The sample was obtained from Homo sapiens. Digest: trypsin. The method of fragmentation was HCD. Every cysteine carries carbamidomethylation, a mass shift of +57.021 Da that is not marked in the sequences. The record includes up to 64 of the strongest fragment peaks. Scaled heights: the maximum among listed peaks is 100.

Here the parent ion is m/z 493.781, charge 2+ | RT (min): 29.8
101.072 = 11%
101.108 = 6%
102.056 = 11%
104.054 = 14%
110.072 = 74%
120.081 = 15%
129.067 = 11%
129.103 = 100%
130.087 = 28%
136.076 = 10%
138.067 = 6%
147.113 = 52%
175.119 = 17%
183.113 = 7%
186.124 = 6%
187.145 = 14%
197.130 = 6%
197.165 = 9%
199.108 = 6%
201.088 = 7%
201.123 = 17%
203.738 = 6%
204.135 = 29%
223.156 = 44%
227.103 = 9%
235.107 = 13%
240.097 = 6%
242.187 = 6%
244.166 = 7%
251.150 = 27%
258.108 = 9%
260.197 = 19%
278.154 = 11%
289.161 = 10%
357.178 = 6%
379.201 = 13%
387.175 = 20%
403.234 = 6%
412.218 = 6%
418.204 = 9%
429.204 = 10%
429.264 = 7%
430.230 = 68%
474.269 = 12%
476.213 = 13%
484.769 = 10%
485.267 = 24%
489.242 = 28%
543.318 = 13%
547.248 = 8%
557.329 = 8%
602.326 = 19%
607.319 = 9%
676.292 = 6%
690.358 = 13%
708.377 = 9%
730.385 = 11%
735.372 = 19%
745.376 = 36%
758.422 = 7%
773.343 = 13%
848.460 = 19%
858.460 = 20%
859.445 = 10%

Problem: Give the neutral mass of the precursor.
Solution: Neutral mass = 2 × (m/z − 1.00728) = 985.547 Da.

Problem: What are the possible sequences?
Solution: KLSDIPEGK (99%)

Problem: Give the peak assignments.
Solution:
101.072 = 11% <none>
101.108 = 6% <a1>
102.056 = 11% <Imm-E>
104.054 = 14% <none>
110.072 = 74% <none>
120.081 = 15% <none>
129.067 = 11% <none>
129.103 = 100% <y1-H2O>
130.087 = 28% <y1-NH3>
136.076 = 10% <none>
138.067 = 6% <none>
147.113 = 52% <y1>
175.119 = 17% <none>
183.113 = 7% <none>
186.124 = 6% <y2-H2O>
187.145 = 14% <none>
197.130 = 6% <none>
197.165 = 9% <none>
199.108 = 6% <none>
201.088 = 7% <none>
201.123 = 17% <none>
203.738 = 6% <none>
204.135 = 29% <y2>
223.156 = 44% <none>
227.103 = 9% <none>
235.107 = 13% <none>
240.097 = 6% <none>
242.187 = 6% <b2>
244.166 = 7% <none>
251.150 = 27% <none>
258.108 = 9% <none>
260.197 = 19% <none>
278.154 = 11% <none>
289.161 = 10% <none>
357.178 = 6% <none>
379.201 = 13% <none>
387.175 = 20% <none>
403.234 = 6% <none>
412.218 = 6% <y4-H2O>
418.204 = 9% <none>
429.204 = 10% <none>
429.264 = 7% <none>
430.230 = 68% <y4>
474.269 = 12% <none>
476.213 = 13% <none>
484.769 = 10% <none>
485.267 = 24% <prec-NH3^2>
489.242 = 28% <none>
543.318 = 13% <y5>
547.248 = 8% <none>
557.329 = 8% <b5>
602.326 = 19% <none>
607.319 = 9% <none>
676.292 = 6% <none>
690.358 = 13% <none>
708.377 = 9% <none>
730.385 = 11% <none>
735.372 = 19% <none>
745.376 = 36% <y7>
758.422 = 7% <none>
773.343 = 13% <none>
848.460 = 19% <none>
858.460 = 20% <y8>
859.445 = 10% <none>

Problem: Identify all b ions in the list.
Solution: b2 and b5.

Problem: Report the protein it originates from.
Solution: Putative cytochrome b-c1 complex subunit Rieske-like protein 1 (UQCRFS1P1, P0C7P4), residues 164 to 172 (shared; other genes: 1).

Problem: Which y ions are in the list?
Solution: y1, y2, y4, y5, y7 and y8.